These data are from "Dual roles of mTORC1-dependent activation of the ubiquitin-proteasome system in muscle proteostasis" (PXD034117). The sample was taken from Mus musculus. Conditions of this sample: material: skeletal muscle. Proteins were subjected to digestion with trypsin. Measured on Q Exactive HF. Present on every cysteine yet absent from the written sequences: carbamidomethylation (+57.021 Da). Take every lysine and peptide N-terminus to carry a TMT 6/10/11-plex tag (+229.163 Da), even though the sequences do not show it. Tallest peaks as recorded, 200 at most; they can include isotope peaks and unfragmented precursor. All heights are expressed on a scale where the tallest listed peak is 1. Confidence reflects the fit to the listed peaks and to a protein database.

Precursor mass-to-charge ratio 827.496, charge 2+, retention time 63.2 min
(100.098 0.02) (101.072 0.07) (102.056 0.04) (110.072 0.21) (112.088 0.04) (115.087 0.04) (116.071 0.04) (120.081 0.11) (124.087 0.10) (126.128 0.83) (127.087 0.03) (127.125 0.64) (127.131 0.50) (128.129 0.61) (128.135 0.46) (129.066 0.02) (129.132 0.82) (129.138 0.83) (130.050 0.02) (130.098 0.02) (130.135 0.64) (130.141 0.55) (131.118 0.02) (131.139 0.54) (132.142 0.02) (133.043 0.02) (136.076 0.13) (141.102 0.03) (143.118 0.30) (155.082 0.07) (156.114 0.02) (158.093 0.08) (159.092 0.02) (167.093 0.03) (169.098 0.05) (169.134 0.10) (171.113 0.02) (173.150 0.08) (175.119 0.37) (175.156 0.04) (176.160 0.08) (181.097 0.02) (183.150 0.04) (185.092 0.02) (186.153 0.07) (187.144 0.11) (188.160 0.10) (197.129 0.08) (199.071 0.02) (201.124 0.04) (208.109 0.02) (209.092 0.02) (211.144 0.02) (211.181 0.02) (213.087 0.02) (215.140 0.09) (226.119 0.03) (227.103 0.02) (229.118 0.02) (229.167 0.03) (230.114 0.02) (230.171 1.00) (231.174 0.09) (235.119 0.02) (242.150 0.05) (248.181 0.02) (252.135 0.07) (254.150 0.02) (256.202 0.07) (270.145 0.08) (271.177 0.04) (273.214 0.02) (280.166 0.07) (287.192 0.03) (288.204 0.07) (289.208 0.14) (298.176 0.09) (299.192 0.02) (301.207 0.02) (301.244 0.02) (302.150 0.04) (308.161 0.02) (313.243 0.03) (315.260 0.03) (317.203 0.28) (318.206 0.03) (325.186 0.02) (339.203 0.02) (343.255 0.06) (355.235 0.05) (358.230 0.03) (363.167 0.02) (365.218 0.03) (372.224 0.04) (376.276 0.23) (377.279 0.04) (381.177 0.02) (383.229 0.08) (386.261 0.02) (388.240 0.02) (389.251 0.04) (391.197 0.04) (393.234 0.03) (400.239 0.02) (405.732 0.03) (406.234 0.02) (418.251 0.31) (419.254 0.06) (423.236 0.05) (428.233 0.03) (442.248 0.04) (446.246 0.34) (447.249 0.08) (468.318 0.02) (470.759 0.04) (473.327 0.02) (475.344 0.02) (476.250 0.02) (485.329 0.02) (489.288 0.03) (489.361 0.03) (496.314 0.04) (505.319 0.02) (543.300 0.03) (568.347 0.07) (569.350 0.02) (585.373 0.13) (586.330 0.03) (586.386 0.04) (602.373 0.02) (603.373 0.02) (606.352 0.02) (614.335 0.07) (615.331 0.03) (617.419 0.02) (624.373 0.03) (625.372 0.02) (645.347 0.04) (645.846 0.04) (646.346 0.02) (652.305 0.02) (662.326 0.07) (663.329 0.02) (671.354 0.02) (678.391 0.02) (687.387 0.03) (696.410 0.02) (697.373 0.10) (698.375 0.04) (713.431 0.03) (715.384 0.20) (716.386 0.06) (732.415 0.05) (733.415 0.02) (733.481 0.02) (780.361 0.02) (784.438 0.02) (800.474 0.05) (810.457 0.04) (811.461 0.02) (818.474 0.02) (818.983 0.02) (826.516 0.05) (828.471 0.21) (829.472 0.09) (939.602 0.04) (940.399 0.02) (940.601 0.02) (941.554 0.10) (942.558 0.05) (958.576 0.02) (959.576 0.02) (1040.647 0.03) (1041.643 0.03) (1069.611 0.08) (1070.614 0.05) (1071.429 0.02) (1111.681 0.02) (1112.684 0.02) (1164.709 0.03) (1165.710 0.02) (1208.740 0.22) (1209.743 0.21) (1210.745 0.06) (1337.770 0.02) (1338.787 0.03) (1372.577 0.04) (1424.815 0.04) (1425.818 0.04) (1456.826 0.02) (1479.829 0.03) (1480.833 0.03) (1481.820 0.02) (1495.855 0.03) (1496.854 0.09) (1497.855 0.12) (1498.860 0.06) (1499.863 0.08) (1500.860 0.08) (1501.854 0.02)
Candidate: SEPATLLQPVTIR 99%
PTMs: only the fixed ones; Theoretical neutral mass: 1652.9664 Da; Share of listed intensity explained: 68%; Bond coverage: 10 of 12; Protein: Myosin-binding protein C, fast-type (Mybpc2, Q5XKE0); Species: Mus musculus; Order not shown by the fragments: P9-V10
Fragment assignments:
* 175.119 = y1+
* 288.204 = y2+
* 389.251 = y3+
* 585.373 = y5+
* 713.431 = y6+
* 939.602 = y8+
* 1040.647 = y9+
* 1111.681 = y10+
* 1208.740 = y11+
* 1337.770 = y12+
* 317.203 = b1+
* 446.246 = b2+
* 543.300 = b3+
* 614.335 = b4+
* 715.384 = b5+
* 941.554 = b7+
* 1069.611 = b8+
* 158.093 = y1-NH3+
* 271.177 = y2-NH3+
* 372.224 = y3-NH3+
* 568.347 = y5-NH3+
* 696.410 = y6-NH3+
* 428.233 = b2-H2O+
* 697.373 = b5-H2O+
* 810.457 = b6-H2O+
* 289.208 = a1+
* 418.251 = a2+
* 687.387 = a5+
* 252.135 = internal-PAT-H2O
* 270.145 = internal-PAT
* 280.166 = internal-PVT-H2O
* 298.176 = internal-PVT
* 325.186 = internal-QPV
* 339.203 = internal-LQP
* 355.235 = internal-LLQ
* 383.229 = internal-PATL
* 496.314 = internal-PATLL
* 624.373 = internal-PATLLQ
* 101.072 = imm(Q)
* 102.056 = imm(E)
* 112.088 = imm(R-NH3)
* 230.171 = cleaved tag
* 126.128 = reporter ion
* 127.125 = reporter ion
* 127.131 = reporter ion
* 128.129 = reporter ion
* 128.135 = reporter ion
* 129.132 = reporter ion
* 129.138 = reporter ion
* 130.135 = reporter ion
* 130.141 = reporter ion
* 131.139 = reporter ion
* 132.142 = reporter ion 13C
* 231.174 = cleaved tag 13C
* 318.206 = b1+ 13C
* 419.254 = a2+ 13C
* 447.249 = b2+ 13C
* 569.350 = y5-NH3+ 13C
* 625.372 = internal-PATLLQ 13C
* 698.375 = b5-H2O+ 13C
* 716.386 = b5+ 13C
* 811.461 = b6-H2O+ 13C
* 940.601 = y8+ 13C
* 942.558 = b7+ 13C
* 1041.643 = y9+ 13C
* 1070.614 = b8+ 13C
* 1112.684 = y10+ 13C
* 1209.743 = y11+ 13C
* 1210.745 = y11+ 13C2